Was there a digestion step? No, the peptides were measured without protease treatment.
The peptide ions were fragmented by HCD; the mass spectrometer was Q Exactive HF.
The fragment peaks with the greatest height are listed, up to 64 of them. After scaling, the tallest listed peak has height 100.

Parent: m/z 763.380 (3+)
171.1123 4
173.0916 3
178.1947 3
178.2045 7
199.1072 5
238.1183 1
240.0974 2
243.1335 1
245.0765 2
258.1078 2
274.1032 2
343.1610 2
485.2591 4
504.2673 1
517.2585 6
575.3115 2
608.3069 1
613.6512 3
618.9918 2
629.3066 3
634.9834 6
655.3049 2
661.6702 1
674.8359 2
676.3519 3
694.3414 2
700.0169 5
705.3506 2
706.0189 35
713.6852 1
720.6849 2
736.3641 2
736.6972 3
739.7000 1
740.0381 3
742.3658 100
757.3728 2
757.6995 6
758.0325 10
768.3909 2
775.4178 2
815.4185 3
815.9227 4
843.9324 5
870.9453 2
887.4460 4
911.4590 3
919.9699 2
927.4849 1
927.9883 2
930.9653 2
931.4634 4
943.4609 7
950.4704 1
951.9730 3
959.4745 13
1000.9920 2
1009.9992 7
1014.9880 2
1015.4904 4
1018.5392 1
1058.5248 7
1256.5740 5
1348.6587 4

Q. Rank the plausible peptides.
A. ATPTGSSGPAINTDDKVATKIED [99%]

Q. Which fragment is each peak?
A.
- 706.0189: y21 3+
- 959.4745: y19 2+
- 758.0325: p-NH3 3+ iso1
- 1009.9992: y20 2+
- 1058.5248: y21 2+
- 757.6995: p-NH3 3+
- 843.9324: y16 2+
- 931.4634: y18 2+ iso1
- 1348.6587: y12
- 887.4460: y17 2+
- 815.9227: y15 2+ iso1
- 676.3519: y6
- 173.0916: b2
- 740.0381: y22 3+ iso1
- 815.4185: y15 2+
- 1000.9920: y20-H2O 2+
- 674.8359: y12 2+
- 343.1610: int PTGS
- 930.9653: y18 2+
- 245.0765: y2-H2O
- 775.4178: y7
- 950.4704: y19-H2O 2+
- 1018.5392: y9
- 504.2673: y4
- 739.7000: y22 3+